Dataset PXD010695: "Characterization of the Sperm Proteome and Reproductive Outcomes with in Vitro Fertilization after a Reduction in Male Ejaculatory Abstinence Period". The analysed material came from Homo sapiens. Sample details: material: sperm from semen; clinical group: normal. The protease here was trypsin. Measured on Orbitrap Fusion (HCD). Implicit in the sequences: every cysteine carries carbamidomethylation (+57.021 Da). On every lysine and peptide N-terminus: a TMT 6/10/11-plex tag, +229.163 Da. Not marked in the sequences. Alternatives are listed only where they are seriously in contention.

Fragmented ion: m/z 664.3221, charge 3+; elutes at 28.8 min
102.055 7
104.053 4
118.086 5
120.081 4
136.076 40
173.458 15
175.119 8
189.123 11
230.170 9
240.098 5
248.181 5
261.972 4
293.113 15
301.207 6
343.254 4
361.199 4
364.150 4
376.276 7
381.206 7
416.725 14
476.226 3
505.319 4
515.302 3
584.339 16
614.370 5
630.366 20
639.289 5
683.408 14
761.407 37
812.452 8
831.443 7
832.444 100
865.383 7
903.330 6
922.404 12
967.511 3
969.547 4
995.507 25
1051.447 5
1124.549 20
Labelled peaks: 175.119 y1, 476.226 y3, 639.289 y4, 865.383 y6, 922.404 y7, 1051.447 y8, 301.207 b1, 584.339 b3, 683.408 b4, 812.452 b5, 102.055 imm E, 136.076 imm Y, 230.170 whole tag
Assignment: APWVEQEGPEYWDR - 0.99
Mods: only the fixed ones
Monoisotopic mass: 1989.9424 Da
Mass error: +1.0 ppm
Explained intensity: 29%
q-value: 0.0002
Protein match: HLA class I histocompatibility antigen, C alpha chain (HLA-C, P10321)
Location: 73-86
Precursor neutral mass: 1989.944 Da
Order taken from the database: P2-W3, P9-E10, W12-D13